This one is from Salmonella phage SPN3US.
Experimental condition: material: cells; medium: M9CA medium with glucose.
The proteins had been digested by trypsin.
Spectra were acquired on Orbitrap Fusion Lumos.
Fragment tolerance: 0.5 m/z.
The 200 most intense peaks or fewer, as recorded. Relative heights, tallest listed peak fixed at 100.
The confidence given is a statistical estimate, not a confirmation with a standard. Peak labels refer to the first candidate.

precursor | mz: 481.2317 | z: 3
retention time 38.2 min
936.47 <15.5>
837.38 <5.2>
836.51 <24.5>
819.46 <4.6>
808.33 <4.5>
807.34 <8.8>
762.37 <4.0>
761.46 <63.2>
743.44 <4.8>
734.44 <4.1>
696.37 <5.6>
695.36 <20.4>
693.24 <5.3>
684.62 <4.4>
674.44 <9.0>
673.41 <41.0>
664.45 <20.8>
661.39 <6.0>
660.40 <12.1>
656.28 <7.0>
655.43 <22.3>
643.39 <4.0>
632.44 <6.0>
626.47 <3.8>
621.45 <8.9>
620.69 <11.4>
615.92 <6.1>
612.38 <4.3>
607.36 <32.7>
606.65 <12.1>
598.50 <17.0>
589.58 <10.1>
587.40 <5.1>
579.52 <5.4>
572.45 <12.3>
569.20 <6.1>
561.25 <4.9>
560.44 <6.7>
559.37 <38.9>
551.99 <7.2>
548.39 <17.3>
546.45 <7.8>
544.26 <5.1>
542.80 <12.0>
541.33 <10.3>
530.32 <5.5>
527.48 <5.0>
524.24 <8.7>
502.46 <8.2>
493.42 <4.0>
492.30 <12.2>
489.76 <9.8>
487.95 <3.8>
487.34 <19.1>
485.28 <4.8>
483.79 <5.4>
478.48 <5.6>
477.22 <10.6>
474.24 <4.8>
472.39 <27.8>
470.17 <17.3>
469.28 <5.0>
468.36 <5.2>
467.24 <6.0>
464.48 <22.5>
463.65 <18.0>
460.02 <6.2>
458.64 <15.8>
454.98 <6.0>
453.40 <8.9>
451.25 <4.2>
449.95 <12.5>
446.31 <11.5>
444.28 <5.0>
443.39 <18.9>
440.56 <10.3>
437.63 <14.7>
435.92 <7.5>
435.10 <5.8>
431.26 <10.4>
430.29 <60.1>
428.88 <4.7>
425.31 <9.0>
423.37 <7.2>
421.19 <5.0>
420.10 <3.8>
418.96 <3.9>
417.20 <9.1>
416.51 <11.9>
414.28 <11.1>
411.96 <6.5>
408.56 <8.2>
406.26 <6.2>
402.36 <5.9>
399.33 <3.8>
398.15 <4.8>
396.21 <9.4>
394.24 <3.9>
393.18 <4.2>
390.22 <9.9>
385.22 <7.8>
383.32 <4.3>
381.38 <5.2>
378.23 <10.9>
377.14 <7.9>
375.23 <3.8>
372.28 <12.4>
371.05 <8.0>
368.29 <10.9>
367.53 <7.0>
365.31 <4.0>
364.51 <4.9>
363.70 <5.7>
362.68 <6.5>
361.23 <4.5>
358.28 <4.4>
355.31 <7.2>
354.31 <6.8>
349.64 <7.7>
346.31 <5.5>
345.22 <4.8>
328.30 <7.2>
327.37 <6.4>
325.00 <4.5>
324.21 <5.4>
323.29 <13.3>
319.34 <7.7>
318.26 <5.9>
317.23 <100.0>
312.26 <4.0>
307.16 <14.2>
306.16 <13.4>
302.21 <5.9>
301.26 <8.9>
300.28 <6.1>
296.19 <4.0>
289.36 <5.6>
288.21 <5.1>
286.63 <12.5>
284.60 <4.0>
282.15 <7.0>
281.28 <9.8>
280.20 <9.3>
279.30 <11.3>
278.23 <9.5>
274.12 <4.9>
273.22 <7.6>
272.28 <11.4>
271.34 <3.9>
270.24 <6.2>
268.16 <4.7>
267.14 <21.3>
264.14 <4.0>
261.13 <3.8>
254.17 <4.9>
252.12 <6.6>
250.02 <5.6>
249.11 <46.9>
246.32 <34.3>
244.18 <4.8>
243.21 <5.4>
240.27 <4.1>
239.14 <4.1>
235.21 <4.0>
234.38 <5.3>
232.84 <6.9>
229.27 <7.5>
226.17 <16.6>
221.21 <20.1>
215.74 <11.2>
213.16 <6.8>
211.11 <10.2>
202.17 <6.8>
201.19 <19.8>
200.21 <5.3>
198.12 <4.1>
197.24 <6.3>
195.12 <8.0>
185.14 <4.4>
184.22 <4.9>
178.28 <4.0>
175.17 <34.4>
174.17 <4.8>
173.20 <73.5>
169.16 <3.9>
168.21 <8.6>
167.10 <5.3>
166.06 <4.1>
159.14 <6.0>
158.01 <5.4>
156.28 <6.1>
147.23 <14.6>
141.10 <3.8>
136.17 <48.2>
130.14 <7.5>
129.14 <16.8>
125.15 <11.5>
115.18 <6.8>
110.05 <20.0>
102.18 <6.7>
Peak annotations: 175.17: y1 +R, 246.32: y2 +A, 317.23: y3 +A, 430.29: y4 +L, 559.37: y5 +E, 673.41: y6 +N, 836.51: y7 +Y, 487.34: y8++ +H, 664.45: y11++ +PQE, 541.33: y5-H2O, 195.12: b2-NH3, 110.05: imm. H, 136.17: imm. Y, 431.26: y4 iso1, 560.44: y5 iso1, 674.44: y6 iso1, 837.38: y7 iso1
Top hit: NPQEHYNELAAR (confidence 0.99)
Monoisotopic mass: 1440.6746 Da
Bonds covered: 9 of 11
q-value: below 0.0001
Order not shown by the fragments: P2-E4